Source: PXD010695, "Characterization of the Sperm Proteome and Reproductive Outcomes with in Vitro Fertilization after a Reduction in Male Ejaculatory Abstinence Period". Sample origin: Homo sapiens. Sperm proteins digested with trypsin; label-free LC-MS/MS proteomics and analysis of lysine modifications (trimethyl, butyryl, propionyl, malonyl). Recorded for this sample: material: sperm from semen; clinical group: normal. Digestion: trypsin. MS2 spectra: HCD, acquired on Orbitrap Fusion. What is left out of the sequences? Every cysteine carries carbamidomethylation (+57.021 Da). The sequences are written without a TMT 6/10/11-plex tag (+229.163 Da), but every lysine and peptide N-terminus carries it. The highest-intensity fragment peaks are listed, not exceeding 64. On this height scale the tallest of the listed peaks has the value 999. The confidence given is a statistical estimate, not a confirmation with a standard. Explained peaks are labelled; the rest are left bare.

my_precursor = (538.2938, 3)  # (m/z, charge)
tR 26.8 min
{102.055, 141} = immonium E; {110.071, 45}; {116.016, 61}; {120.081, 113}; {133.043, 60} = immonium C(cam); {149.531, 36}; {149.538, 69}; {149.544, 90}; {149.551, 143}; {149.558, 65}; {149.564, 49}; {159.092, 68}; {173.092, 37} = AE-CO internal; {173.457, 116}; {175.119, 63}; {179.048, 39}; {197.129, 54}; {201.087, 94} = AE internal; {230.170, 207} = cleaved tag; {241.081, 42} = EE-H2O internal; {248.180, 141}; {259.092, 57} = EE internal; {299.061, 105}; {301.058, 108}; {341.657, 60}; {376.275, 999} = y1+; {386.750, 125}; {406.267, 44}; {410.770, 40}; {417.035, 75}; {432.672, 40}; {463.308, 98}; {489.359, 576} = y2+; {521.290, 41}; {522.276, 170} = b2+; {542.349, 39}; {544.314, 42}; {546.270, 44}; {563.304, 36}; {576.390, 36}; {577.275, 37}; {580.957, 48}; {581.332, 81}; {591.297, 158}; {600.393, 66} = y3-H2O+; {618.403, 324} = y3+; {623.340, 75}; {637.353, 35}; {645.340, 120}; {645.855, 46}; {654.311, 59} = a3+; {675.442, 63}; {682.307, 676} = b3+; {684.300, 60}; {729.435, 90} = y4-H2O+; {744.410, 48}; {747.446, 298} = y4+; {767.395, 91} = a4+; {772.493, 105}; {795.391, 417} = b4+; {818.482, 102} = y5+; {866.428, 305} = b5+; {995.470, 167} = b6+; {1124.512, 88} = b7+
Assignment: YECLAEEIK
Confidence: near certain, 99%
Mods: only the fixed ones | Calculated mass: 1611.8584 Da | Bond coverage: 7 of 8 | Protein match: DnaJ homolog subfamily C member 13 (DNAJC13, O75165) | Residues: 818-826 | Protein's organism: Homo sapiens | Residues the ladder does not order: Y1-E2